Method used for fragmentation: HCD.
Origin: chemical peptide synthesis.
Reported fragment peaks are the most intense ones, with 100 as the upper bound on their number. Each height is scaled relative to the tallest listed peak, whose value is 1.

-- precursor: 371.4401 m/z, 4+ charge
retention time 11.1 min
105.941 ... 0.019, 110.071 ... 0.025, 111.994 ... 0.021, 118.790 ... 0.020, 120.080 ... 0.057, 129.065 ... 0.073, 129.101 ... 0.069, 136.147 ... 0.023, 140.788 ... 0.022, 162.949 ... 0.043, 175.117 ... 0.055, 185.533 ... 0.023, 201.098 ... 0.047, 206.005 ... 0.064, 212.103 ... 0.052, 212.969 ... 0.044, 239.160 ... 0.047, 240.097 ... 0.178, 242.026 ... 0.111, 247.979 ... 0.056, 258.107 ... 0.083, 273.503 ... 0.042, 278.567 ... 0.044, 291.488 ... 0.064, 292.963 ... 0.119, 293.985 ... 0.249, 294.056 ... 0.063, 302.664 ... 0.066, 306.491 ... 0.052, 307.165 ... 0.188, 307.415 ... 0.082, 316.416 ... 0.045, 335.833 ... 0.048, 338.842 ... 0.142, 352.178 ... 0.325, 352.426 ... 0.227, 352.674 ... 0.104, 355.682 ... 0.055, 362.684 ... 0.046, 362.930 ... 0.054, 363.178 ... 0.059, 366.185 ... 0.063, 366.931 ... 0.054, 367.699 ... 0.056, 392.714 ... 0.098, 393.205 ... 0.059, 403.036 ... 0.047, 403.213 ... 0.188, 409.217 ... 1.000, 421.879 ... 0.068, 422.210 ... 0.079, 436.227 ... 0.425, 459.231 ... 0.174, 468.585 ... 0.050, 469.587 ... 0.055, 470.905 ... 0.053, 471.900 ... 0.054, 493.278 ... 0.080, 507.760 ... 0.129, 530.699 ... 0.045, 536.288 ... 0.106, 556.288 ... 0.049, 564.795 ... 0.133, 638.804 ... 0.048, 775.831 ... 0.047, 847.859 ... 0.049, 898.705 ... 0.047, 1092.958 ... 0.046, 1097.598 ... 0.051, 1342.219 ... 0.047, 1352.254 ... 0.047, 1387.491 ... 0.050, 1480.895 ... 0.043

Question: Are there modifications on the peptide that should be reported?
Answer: No, there is none to report.

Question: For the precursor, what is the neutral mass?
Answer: (m/z − 1.00728) × 4 = 1481.731 Da.

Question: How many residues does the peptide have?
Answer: 13 residues.

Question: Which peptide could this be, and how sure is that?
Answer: EQPGSLSQTRHSR (0.99)

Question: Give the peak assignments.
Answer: 110.071 [imm(H)], 175.117 [y1], 240.097 [b2-H2O], 258.107 [b2], 307.165 [y11 4+], 307.415 [y11 4+ isotope], 392.714 [y6 2+], 409.217 [y11 3+], 436.227 [y7 2+], 536.288 [y9 2+], 556.288 [y10-NH3 2+], 564.795 [y10 2+]